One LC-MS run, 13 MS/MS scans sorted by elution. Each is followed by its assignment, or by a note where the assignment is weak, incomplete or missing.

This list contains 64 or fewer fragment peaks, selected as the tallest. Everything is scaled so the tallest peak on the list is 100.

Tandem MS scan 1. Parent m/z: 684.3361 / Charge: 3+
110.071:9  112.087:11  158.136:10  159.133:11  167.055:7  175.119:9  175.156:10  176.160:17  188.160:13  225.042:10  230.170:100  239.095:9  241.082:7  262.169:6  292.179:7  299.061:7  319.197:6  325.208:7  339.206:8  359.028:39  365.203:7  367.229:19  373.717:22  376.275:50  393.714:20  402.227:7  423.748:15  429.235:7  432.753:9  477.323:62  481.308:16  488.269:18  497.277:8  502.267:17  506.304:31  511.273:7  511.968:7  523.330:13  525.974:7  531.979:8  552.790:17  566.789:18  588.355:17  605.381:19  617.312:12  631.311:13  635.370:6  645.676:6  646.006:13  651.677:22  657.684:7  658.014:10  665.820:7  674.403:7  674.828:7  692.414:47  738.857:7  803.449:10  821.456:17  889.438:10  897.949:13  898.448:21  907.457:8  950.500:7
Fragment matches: y1 +K[TMT6plex] (376.275) | y2 +T (477.323) | y3 +Q (605.381) | y4 +S (692.414) | y5 +E (821.456) | y6 +E (950.500) | b1 +[TMT6plex]-H (367.229) | b2 +R (523.330) | b2²⁺ (262.169) | b4²⁺ +PG (339.206) | y3-NH3 (588.355) | y4-H2O (674.403) | b2-NH3 (506.304) | b5-H3PO4²⁺ (373.717) | b6-H3PO4 (803.449) | b6-H3PO4²⁺ (402.227) | b8-H3PO4²⁺ (502.267) | b9-H3PO4²⁺ (566.789) | b10-H3PO4²⁺ (631.311) | b11-H3PO4²⁺ (674.828) | b12-H3PO4²⁺ (738.857) | precursor-H3PO4³⁺ (651.677) | H immonium (110.071) | R-NH3 immonium (112.087) | intact tag (230.170)
Proposed peptides: {"[TMT6plex]-HRPGS[Phospho]GAEEESQTK[TMT6plex]": "99%"}
Molecular formula: C76[13C]8H138N23[15N]2O32P | Organism: Homo sapiens | Cleavage: one end was not made by the enzyme

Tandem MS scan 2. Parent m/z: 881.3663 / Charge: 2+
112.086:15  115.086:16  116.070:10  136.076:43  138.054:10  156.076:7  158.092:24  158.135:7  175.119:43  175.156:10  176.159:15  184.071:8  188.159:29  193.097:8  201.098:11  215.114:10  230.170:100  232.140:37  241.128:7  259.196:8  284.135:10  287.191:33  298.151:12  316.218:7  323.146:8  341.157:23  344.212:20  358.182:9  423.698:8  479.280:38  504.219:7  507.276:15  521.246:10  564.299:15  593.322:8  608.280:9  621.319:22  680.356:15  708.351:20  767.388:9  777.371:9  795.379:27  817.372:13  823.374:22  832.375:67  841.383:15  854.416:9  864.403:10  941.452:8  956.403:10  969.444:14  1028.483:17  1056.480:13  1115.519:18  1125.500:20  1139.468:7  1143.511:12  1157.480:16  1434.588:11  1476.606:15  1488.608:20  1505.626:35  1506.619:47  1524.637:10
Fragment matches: y1 +R (175.119) | y2 +G (232.140) | b1 +[TMT6plex]-G (287.191) | b2 +G (344.212) | b3 +Y (507.276) | b4 +G (564.299) | b5 +G (621.319) | b6 +S (708.351) | b7 +S (795.379) | b9 +SS (969.444) | b10 +S (1056.480) | b11 +S (1143.511) | y1-NH3 (158.092) | y2-NH3 (215.114) | y4-H3PO4 (358.182) | y5-H3PO4 (521.246) | y6-H3PO4 (608.280) | y10-H3PO4 (956.403) | y13-H3PO4 (1157.480) | b7-H2O (777.371) | b8-H2O (864.403) | b11-H2O (1125.500) | a1 (259.196) | a2 (316.218) | a3 (479.280) | a5 (593.322) | a6 (680.356) | a7 (767.388) | a9 (941.452) | a10 (1028.483) | a11 (1115.519) | precursor-H3PO4²⁺ (832.375) | R-NH3 immonium (112.086) | Y immonium (136.076) | intact tag (230.170)
Proposed peptides: {"[TMT6plex]-GGYGGSSSSSSYGS[Phospho]GR": "99%"}
Molecular formula: C65[13C]4H106N20[15N]O31P | Cleavage: one end was not made by the enzyme

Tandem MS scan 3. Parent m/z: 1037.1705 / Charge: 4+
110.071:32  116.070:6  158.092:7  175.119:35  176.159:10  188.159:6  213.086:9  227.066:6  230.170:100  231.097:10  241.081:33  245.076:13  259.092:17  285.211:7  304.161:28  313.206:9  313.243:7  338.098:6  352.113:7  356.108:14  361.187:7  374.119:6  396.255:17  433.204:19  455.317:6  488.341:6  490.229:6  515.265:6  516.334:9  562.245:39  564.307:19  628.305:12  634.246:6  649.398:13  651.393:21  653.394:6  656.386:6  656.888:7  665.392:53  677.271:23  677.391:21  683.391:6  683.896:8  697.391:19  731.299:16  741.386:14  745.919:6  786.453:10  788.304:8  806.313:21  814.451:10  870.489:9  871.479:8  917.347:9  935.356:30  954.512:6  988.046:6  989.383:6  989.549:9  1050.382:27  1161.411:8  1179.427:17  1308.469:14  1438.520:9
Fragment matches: y1 +R (175.119) | y2 +E (304.161) | y3 +E (433.204) | y4 +E (562.245) | y5 +D (677.271) | y6 +E (806.313) | y7 +E (935.356) | y8 +D (1050.382) | y9 +E (1179.427) | y10 +E (1308.469) | b3 +[TMT6plex]-M[Oxidation]HN (628.305) | b4 +L (741.386) | b8²⁺ (697.391) | b9²⁺ +P (745.919) | y1-NH3 (158.092) | y6-H2O (788.304) | y7-H2O (917.347) | y9-H2O (1161.411) | b3-CH4SO (564.307) | b4-CH4SO (677.391) | b5-CH4SO (814.451) | int(DEE-H2O) (356.108) | int(DEE) (374.119) | int(GTK[TMT6plex]) (516.334) | int(HGTK[TMT6plex]) (653.394) | H immonium (110.071) | intact tag (230.170)
Proposed peptides: {"[TMT6plex]-M[Oxidation]HNLHGTK[TMT6plex]PPPS[Phospho]EGS[Phospho]DEEEEEEDEEDEEER as its M+2 isotope": "85%"}
Molecular formula: C156[13C]8H251N41[15N]2O76P2S | Organism: Homo sapiens

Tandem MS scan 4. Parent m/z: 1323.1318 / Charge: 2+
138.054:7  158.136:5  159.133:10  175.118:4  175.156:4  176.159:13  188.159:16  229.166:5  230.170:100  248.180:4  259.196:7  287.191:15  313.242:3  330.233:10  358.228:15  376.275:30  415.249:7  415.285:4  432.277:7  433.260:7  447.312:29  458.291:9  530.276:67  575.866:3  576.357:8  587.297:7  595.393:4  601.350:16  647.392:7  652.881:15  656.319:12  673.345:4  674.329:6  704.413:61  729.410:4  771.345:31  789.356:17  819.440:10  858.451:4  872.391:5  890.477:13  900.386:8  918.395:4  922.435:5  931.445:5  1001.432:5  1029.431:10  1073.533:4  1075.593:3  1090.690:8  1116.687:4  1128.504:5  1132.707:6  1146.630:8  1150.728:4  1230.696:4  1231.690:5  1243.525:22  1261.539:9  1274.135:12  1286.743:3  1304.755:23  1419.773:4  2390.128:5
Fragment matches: y1 +K[TMT6plex] (376.275) | y2 +A (447.312) | y3 +E (576.357) | y4 +A (647.392) | y5 +G (704.413) | y6 +D (819.440) | y7 +A (890.477) | y9 +GK[TMT6plex] (1304.755) | y10 +D (1419.773) | b1 +[TMT6plex]-G (287.191) | b2 +A (358.228) | b3 +G (415.249) | b4 +D (530.276) | b5 +G (587.297) | y8-NH3 (1230.696) | y9-H2O (1286.743) | b6-H3PO4 (656.319) | b7-H3PO4 (771.345) | b8-H3PO4 (900.386) | b9-H3PO4 (1029.431) | b10-H3PO4 (1128.504) | b11-H3PO4 (1243.525) | b15-H3PO4²⁺ (922.435) | a1 (259.196) | a2 (330.233) | precursor-H3PO4²⁺ (1274.135) | int(GK[TMT6plex]) (415.285) | int(DGK[TMT6plex]A) (601.350) | intact tag (230.170) | y8-NH3 M+1 (1231.690)
Proposed peptides: {"[TMT6plex]-GAGDGS[Phospho]DEEVDGK[TMT6plex]ADGAEAK[TMT6plex]": "99%"}
Molecular formula: C97[13C]12H177N25[15N]3O45P | Organism: Homo sapiens

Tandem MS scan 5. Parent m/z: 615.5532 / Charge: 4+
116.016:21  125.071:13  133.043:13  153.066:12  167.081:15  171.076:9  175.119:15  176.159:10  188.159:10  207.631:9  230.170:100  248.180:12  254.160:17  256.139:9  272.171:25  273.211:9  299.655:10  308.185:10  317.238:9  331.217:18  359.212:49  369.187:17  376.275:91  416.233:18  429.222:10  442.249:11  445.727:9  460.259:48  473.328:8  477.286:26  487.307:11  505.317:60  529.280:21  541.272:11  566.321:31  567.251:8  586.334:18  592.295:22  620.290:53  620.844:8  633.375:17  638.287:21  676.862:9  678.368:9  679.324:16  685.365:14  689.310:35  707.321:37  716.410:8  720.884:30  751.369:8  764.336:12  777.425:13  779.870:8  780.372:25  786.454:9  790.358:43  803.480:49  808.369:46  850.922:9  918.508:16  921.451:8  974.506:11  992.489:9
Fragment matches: y1 +K[TMT6plex] (376.275) | y2 +E (505.317) | y3 +Q (633.375) | y5 +GL (803.480) | y6 +N[Deamidated] (918.508) | y8²⁺ +PR (586.334) | b1 +[TMT6plex]-E (359.212) | b2 +T (460.259) | b3 +C[Carbamidomethyl] (620.290) | b4 +S (707.321) | b5 +T (808.369) | b6 +L (921.451) | b7 +A (992.489) | y2-H2O (487.307) | y3-H2O²⁺ (308.185) | y5-NH3 (786.454) | y9-H3PO4²⁺ (620.844) | y10-H3PO4²⁺ (685.365) | y11-H3PO4²⁺ (720.884) | y12-H3PO4²⁺ (777.425) | b2-H2O (442.249) | b4-H2O (689.310) | b5-H2O (790.358) | b12-H3PO4²⁺ (779.870) | a1 (331.217) | a3 (592.295) | a4 (679.324) | a5 (780.372) | int(PR) (254.160) | int(PRN[Deamidated]) (369.187) | C(cam) immonium (133.043) | intact tag (230.170)
Proposed peptides: {"[TMT6plex]-ETC[Carbamidomethyl]STLAES[Phospho]PRN[Deamidated]GLQEK[TMT6plex]": "90%"}
Molecular formula: C93[13C]8H170N25[15N]2O39PS | Organism: Homo sapiens

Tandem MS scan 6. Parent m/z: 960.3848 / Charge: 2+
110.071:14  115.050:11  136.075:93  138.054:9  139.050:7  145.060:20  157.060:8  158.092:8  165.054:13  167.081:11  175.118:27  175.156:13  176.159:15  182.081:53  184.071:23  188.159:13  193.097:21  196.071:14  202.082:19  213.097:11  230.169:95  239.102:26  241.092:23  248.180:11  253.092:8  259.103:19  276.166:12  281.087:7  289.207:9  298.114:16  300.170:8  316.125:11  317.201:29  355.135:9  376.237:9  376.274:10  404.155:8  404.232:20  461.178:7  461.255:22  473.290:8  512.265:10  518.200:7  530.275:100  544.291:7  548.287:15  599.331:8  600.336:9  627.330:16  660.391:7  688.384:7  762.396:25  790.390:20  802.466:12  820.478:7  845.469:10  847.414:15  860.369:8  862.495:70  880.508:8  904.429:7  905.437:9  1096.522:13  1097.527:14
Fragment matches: y1 +Y (182.081) | y2 +G (239.102) | b1 +[TMT6plex]-S (317.201) | b2 +S (404.232) | b3 +G (461.255) | b4-H3PO4 (530.275) | b5-H3PO4 (627.330) | b6-H3PO4 (790.390) | b7-H3PO4 (847.414) | b8-H3PO4 (904.429) | a1 (289.207) | a2 (376.237) | int(GSG-H2O) (184.071) | int(GSG) (202.082) | int(GSGG) (259.103) | Y immonium (136.075) | intact tag (230.169)
Proposed peptides: {"[TMT6plex]-SSGS[Phospho]PYGGGYGSGGGSGGY": "80%"}

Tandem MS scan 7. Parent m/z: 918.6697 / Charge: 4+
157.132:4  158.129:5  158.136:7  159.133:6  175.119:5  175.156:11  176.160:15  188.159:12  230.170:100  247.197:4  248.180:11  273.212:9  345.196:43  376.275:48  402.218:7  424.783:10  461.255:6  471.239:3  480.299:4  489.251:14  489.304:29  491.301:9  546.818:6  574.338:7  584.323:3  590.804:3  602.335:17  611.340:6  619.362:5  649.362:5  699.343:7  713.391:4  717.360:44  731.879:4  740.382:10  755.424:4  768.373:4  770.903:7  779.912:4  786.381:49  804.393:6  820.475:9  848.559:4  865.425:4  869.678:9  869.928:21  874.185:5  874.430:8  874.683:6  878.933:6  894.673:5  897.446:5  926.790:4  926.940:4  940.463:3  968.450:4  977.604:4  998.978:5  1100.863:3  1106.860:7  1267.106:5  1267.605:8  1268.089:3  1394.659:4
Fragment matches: y1 +K[TMT6plex] (376.275) | y2 +D (491.301) | y3 +K[TMT6plex] (848.559) | y3²⁺ (424.783) | y4 +E (977.604) | y4²⁺ (489.304) | y5²⁺ +D (546.818) | y6²⁺ +E (611.340) | y8²⁺ +EE (740.382) | y11²⁺ +EED (926.940) | y17²⁺ (1394.659) | b1 +[TMT6plex]-N[Deamidated] (345.196) | b2 +G (402.218) | b3 +S (489.251) | b4 +L (602.335) | b5 +D (717.360) | y4-H2O²⁺ (480.299) | y12-H3PO4²⁺ (968.450) | b3-H2O (471.239) | b4-H2O (584.323) | b5-H2O (699.343) | b6-H3PO4 (786.381) | b8-H3PO4 (940.463) | b9-H3PO4²⁺ (649.362) | b10-H3PO4²⁺ (713.391) | b11-H3PO4²⁺ (770.903) | a3 (461.255) | a4 (574.338) | int(PGK[TMT6plex]QD) (755.424) | intact tag (230.170)
Proposed peptides: {"[TMT6plex]-N[Deamidated]GSLDS[Phospho]PGK[TMT6plex]QDT[Phospho]EEDEEEDEK[TMT6plex]DK[TMT6plex]": "90%"}
Molecular formula: C134[13C]16H241N31[15N]4O66P2 | Organism: Homo sapiens

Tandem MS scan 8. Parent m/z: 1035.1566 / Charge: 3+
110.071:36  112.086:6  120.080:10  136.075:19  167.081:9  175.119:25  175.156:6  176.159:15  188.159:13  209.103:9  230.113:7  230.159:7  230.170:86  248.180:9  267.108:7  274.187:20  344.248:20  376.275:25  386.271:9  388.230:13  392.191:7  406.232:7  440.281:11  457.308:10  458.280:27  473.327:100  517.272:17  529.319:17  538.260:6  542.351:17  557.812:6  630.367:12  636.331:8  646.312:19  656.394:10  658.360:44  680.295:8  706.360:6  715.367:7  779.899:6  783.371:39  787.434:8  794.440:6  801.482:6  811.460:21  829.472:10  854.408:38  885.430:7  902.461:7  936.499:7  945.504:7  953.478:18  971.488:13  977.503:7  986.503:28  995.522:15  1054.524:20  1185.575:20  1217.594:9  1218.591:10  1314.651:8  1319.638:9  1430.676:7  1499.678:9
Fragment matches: y1 +R (175.119) | y2 +V (274.187) | y3 +N (388.230) | y4 +E (517.272) | y5 +E (646.312) | y6 +H (783.371) | y6²⁺ (392.191) | y7 +A (854.408) | y8 +V (953.478) | y9 +T (1054.524) | y10 +Y (1217.594) | b1 +[TMT6plex]-R (386.271) | b2 +A (457.308) | b2-NH3 (440.281) | b6-H3PO4 (811.460) | b6-H3PO4²⁺ (406.232) | b8-H2O²⁺ (538.260) | b10-H3PO4²⁺ (636.331) | b12-H3PO4²⁺ (715.367) | H immonium (110.071) | R-NH3 immonium (112.086) | F immonium (120.080) | Y immonium (136.075) | intact tag (230.170) | y10 M+1 (1218.591)
Proposed peptides: {"[TMT6plex]-RAPSTS[Phospho]PSFEGTQETYTVAHEENVR as its M+1 isotope": "45%", "[TMT6plex]-RAPS[Phospho]TSPSFEGTQETYTVAHEENVR as its M+1 isotope": "25%", "[TMT6plex]-RAPSTSPS[Phospho]FEGTQETYTVAHEENVR as its M+1 isotope": "15%", "[TMT6plex]-RAPST[Phospho]SPSFEGTQETYTVAHEENVR as its M+1 isotope": "15%"}
Organism: Homo sapiens

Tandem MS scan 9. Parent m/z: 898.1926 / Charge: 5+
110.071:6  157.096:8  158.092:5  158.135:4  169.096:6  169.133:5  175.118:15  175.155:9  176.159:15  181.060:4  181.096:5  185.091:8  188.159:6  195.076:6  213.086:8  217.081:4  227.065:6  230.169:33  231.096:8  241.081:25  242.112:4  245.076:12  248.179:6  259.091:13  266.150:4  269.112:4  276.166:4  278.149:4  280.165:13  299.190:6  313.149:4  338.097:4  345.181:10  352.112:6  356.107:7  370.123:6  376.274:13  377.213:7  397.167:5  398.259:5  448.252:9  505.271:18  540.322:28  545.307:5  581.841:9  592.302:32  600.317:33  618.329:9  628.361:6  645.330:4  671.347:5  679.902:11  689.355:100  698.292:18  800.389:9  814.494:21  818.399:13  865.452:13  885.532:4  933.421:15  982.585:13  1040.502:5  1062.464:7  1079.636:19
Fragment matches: y1 +R (175.118) | y2 +T (276.166) | y3 +T (377.213) | y4 +A (448.252) | y5 +G (505.271) | y6 +S (592.302) | y7 +P (689.355) | y7²⁺ (345.181) | y8 +E (818.399) | y9 +D (933.421) | y10 +E (1062.464) | b1 +[TMT6plex]-S[Phospho] (397.167) | b4 +VSD (698.292) | y1-NH3 (158.092) | y7-H2O (671.347) | y8-H2O (800.389) | b2-H3PO4 (398.259) | b4-H3PO4 (600.317) | b8-H3PO4 (1040.502) | int(PS-CO) (157.096) | int(PS) (185.091) | int(DP) (213.086) | int(ED-CO) (217.081) | int(ED-H2O) (227.065) | int(EE-CO) (231.096) | int(EE-H2O) (241.081) | int(PSG) (242.112) | int(ED) (245.076) | int(EE) (259.091) | int(PSGA) (313.149) | intact tag (230.169)
Proposed peptides: {"[TMT6plex]-S[Phospho]VSDPVEDK[TMT6plex]K[TMT6plex]EQES[Phospho]DEEEEEEEEDEPSGATTR as its M+1 isotope": "80%"}

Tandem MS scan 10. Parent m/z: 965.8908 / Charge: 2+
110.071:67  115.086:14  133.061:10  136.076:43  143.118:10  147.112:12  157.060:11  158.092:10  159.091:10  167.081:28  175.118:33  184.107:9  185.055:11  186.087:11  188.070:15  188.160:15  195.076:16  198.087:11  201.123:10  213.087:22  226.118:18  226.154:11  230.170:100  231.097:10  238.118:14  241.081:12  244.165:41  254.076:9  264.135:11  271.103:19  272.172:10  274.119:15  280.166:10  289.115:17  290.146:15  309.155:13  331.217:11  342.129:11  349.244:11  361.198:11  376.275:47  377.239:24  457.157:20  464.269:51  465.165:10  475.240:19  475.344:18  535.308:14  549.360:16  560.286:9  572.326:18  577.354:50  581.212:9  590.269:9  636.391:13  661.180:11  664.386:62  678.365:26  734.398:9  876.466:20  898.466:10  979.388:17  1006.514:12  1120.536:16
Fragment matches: y1 +N (133.061) | b1 +[TMT6plex]-F (377.239) | b2 +S (464.269) | b3 +I (577.354) | b4 +S (664.386) | b6 +PD (876.466) | b8 +ED (1120.536) | y3-H3PO4 (289.115) | a1 (349.244) | a3 (549.360) | a4 (636.391) | int(PDE) (342.129) | int(PDED) (457.157) | Y immonium (136.076) | intact tag (230.170)
Proposed peptides: {"[TMT6plex]-FSISPDEDSSSYSS[Phospho]N": "45%", "[TMT6plex]-FSISPDEDSSSYS[Phospho]SN": "25%", "[TMT6plex]-FSISPDEDSSS[Phospho]YSSN": "10%", "[TMT6plex]-FSISPDEDSS[Phospho]SYSSN": "10%"}
Organism: Homo sapiens

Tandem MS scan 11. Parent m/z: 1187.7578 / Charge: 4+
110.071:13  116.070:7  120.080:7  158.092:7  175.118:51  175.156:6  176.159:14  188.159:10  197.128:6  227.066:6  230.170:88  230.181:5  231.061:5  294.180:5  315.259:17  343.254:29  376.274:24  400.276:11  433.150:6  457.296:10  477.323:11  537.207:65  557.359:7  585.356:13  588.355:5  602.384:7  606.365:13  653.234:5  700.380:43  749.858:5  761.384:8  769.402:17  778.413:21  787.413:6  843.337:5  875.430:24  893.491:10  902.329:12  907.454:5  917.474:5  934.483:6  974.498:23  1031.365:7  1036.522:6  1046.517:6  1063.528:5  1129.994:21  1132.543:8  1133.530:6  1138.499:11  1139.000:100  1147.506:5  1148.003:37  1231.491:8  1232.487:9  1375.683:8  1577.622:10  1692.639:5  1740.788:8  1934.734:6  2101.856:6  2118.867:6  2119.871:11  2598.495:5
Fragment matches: y1 +K[TMT6plex] (376.274) | y2 +T (477.323) | y3 +E (606.365) | y5 +GD (778.413) | y6 +E (907.454) | y35²⁺ (2101.856) | b5 (761.384) | b6 +N (875.430) | b7 +V (974.498) | y3-H2O (588.355) | b16-H3PO4²⁺ (934.483) | H immonium (110.071) | F immonium (120.080) | intact tag (230.170)
Proposed peptides: {"[TMT6plex]-VESSENVPS[Phospho]PTHPPVVINAADDDEDDDDQFS[Phospho]EEGDETK[TMT6plex] as its M+1 isotope": "70%", "[TMT6plex]-VESSENVPS[Phospho]PTHPPVVIN[Deamidated]AADDDEDDDDQFS[Phospho]EEGDETK[TMT6plex]": "5%", "[TMT6plex]-VESSENVPSPT[Phospho]HPPVVINAADDDEDDDDQFS[Phospho]EEGDETK[TMT6plex] as its M+1 isotope": "5%"}
Organism: Homo sapiens

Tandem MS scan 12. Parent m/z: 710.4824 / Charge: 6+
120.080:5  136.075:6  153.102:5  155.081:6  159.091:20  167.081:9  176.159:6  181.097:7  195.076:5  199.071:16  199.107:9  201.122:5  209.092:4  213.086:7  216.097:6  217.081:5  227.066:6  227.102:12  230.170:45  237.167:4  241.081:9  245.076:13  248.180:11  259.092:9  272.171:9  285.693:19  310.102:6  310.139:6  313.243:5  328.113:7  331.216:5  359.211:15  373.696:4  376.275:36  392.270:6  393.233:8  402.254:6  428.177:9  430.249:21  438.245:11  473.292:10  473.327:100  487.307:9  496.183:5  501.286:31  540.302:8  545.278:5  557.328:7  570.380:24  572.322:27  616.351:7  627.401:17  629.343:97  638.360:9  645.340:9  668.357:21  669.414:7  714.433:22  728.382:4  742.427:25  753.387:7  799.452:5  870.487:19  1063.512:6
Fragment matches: y1 +K[TMT6plex] (376.275) | y2 +P (473.327) | y2²⁺ (237.167) | y3 +P (570.380) | y3²⁺ (285.693) | y4 +G (627.401) | y5 +S (714.433) | b1 +[TMT6plex]-E (359.211) | b2 +A (430.249) | b3 +A (501.286) | b4 +A (572.322) | b5 +G (629.343) | b6 +I (742.427) | b7 +Q (870.487) | a1 (331.216) | a2 (402.254) | a3 (473.292) | int(GP) (155.081) | int(ES-H2O) (199.071) | int(PE-CO) (199.107) | int(PE-H2O) (209.092) | int(ES) (217.081) | int(ED-H2O) (227.066) | int(PE) (227.102) | int(EE-H2O) (241.081) | int(ED) (245.076) | int(EE) (259.092) | int(EK[TMT6plex]) (487.307) | int(EEK[TMT6plex]) (616.351) | W immonium (159.091) | intact tag (230.170)
Proposed peptides: {"[TMT6plex]-EAAAGIQWS[Phospho]EEET[Phospho]EDEEEEK[TMT6plex]EVT[Phospho]PESGPPK[TMT6plex]": "70%"}

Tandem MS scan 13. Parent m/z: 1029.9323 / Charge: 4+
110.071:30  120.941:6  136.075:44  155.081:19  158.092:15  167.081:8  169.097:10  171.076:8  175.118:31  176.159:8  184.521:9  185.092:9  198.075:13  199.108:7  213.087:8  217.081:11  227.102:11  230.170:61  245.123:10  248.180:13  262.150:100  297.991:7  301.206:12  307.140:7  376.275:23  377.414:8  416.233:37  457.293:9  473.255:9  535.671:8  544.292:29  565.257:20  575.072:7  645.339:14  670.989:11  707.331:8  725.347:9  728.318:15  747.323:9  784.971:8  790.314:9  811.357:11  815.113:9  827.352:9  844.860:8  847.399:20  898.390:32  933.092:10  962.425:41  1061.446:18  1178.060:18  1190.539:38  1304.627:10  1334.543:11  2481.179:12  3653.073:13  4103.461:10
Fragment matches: y1 +R (175.118) | y2 +S (262.150) | y5 +STD (565.257) | y6 +Y (728.318) | b1 +[TMT6plex]-A (301.206) | b2 +D (416.233) | b3 +G (473.255) | b4 +A (544.292) | b5 +T (645.339) | b7 +SD (847.399) | b8 +D (962.425) | b10 +LD (1190.539) | y1-NH3 (158.092) | y2-NH3 (245.123) | y7-CH4SO (811.357) | int(PG) (155.081) | int(AP) (169.097) | int(SE) (217.081) | H immonium (110.071) | Y immonium (136.075) | intact tag (230.170)
Proposed peptides: {"[TMT6plex]-ADGATSDDLDLHDDRLSYLSAPGSEY[Phospho]S[Phospho]M[Oxidation]YSTDSR as its M+1 isotope": "10%", "[TMT6plex]-ADGATSDDLDLHDDRLSYLS[Phospho]APGSEYS[Phospho]M[Oxidation]YSTDSR as its M+1 isotope": "10%", "[TMT6plex]-ADGATSDDLDLHDDRLS[Phospho]YLSAPGSEYS[Phospho]M[Oxidation]YSTDSR as its M+1 isotope": "10%", "[TMT6plex]-ADGATSDDLDLHDDRLSYLSAPGS[Phospho]EYS[Phospho]M[Oxidation]YSTDSR as its M+1 isotope": "10%"}

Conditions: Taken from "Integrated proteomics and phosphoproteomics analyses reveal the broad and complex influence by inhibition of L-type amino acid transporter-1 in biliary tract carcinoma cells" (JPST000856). organism=Homo sapiens. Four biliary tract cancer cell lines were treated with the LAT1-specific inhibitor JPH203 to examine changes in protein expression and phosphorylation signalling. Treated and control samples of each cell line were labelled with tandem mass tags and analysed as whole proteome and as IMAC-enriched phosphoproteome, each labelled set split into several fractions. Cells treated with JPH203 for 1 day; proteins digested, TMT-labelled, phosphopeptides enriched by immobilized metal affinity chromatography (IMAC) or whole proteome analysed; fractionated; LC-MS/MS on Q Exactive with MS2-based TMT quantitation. Sample conditions: strain: KKU-100; material: biliary tract cancer cells; extract: IMAC phosphopeptide enrichment. Digestion enzyme: trypsin. Analysis was carried out on Q Exactive.